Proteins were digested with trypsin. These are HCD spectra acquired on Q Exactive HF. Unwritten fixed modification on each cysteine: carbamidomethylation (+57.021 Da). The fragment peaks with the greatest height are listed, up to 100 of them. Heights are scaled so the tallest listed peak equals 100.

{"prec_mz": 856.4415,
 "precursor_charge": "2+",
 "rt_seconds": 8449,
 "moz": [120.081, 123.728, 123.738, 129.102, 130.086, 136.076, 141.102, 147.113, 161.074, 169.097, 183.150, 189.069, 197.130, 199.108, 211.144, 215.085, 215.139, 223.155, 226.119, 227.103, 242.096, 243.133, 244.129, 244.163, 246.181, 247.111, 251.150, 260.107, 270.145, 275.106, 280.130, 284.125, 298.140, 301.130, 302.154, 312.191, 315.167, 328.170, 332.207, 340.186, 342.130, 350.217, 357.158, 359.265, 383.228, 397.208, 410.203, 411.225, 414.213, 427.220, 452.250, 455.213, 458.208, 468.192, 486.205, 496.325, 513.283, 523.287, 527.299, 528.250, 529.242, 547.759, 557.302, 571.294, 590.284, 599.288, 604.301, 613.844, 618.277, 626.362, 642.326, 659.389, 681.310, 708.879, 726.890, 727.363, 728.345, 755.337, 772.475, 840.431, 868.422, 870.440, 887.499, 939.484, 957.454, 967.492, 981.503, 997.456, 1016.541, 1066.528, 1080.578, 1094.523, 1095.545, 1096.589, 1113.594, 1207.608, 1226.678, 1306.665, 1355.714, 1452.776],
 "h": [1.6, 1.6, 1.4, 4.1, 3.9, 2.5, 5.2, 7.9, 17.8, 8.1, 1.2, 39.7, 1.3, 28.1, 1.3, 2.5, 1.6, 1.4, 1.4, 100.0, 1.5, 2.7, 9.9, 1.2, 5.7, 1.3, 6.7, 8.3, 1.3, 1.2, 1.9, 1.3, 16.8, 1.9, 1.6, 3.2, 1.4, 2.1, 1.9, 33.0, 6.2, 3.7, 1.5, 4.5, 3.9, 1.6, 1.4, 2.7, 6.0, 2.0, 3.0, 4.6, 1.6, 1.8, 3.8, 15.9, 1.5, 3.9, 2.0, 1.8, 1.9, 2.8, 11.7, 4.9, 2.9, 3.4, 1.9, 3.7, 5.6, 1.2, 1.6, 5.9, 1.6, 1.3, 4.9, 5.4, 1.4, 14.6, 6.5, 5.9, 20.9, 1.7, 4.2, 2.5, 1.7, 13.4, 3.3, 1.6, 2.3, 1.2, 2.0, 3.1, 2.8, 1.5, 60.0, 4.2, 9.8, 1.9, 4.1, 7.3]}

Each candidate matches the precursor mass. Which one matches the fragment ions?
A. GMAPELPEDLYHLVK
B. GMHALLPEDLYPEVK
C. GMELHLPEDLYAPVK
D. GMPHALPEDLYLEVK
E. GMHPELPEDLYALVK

Choice A (GMAPELPEDLYHLVK). The counts of b and y ions that match are 20 for A, 3 for B, 3 for C, 3 for D and 4 for E.

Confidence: almost certain
Peak assignments: 147.113: y1; 246.181: y2; 359.265: y3; 496.325: y4; 659.389: y5; 772.475: y6; 887.499: y7; 1016.541: y8; 1113.594: y9; 557.302: y9++; 1226.678: y10; 613.844: y10++; 1355.714: y11; 1452.776: y12; 726.890: y12++; 189.069: b2; 260.107: b3; 357.158: b4; 486.205: b5; 599.288: b6; 129.102: y1-H2O; 130.086: y1-NH3; 242.096: b3-H2O; 468.192: b5-H2O; 161.074: a2; 458.208: a5; 571.294: a6; 280.130: APE-H2O internal; 298.140: APE internal; 340.186: PEL internal; 342.130: PED internal; 350.217: HLV internal; 411.225: APEL internal; 414.213: LYH internal; 455.213: LPED internal; 513.283: YHLV internal; 527.299: LYHL internal; 529.242: DLYH internal; 618.277: PEDLY internal; 681.310: PELPED internal; 755.337: PEDLYH internal; 136.076: immonium Y